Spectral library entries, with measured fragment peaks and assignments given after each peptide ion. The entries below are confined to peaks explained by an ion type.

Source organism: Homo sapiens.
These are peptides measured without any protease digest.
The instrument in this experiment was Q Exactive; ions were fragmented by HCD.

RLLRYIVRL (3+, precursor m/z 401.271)
[
132.103 64.62 y1
136.077 100.00 immonium Y
253.168 23.28 b2-NH3
270.195 58.11 b2
271.179 13.11 y2-NH3
288.205 50.50 y2
366.253 11.02 b3-NH3
383.279 16.51 b3
387.275 45.98 y3
395.595 74.49 p-NH3³⁺
408.270 21.77 b6²⁺
410.268 8.29 y6²⁺
457.803 21.96 b7²⁺
466.810 37.32 y7²⁺
500.359 31.12 y4
522.355 30.27 b4-NH3
523.353 31.69 y8²⁺
527.342 15.79 b8-NH3²⁺
663.424 35.53 y5
685.419 17.67 b5-NH3
]
Probability: 99%

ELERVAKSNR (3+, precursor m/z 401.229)
[
143.119 6.88 int VA-CO
157.110 1.29 y1-H2O
158.093 1.30 y1-NH3
171.114 2.03 int VA
175.120 6.37 y1
180.089 1.17 y3-NH3²⁺
200.141 2.40 int AK
215.141 15.42 a2
225.125 3.98 b2-H2O
243.136 1.54 b2
244.137 3.92 y4-NH3²⁺
252.650 5.40 y4²⁺
255.639 10.42 b4-H2O²⁺
272.138 1.13 y2-NH3
277.505 4.02 y7³⁺
286.153 2.83 int ER
288.168 3.67 y5²⁺
289.164 4.79 y2
337.703 2.05 y6²⁺
354.168 2.55 b3-H2O
358.187 1.12 y3-H2O
358.215 4.92 y9³⁺
359.169 2.52 y3-NH3
376.196 47.71 y3
395.226 100.00 p-H2O³⁺
407.242 2.46 y7-NH3²⁺
415.755 10.58 y7²⁺
471.270 3.00 y8-H2O²⁺
471.764 8.01 y8-NH3²⁺
480.276 46.68 y8²⁺
487.265 3.67 y4-NH3
504.292 26.00 y4
510.271 27.83 b4-H2O
514.284 2.72 b9²⁺
528.307 1.65 y9-NH3²⁺
536.818 18.66 y9²⁺
558.305 1.22 y5-NH3
575.331 10.63 y5
609.340 12.45 b5-H2O
627.349 1.56 b5
670.394 1.54 a6
674.400 2.27 y6
680.377 19.02 b6-H2O
698.390 2.19 b6
808.472 2.31 b7-H2O
]
Probability: 99%

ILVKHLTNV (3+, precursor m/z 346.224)
[
110.072 11.38 immonium H
118.087 35.08 y1
185.166 19.65 int LV-CO
199.182 100.00 a2
213.161 6.71 int LV
216.100 3.10 int TN
227.177 46.22 b2
251.152 9.97 int HL
266.162 2.62 int KH
326.247 3.59 b3
329.184 4.48 int LTN
352.747 3.25 b6²⁺
365.232 3.91 int VKH
394.265 12.67 b7-H2O²⁺
403.272 9.20 b7²⁺
451.286 4.23 b8-H2O²⁺
451.781 4.74 b8-NH3²⁺
453.782 19.85 y8-NH3²⁺
460.296 12.73 b8²⁺
462.293 11.57 y8²⁺
466.244 7.99 int HLTN
478.316 8.73 int LVKH
480.296 2.40 int KHLT
573.391 14.92 b5-H2O
591.402 13.60 b5
693.405 18.54 y6-H2O
694.394 31.71 y6-NH3
704.484 4.19 b6
711.420 4.31 y6
787.526 3.56 b7-H2O
805.534 4.04 b7
]
Probability: 99%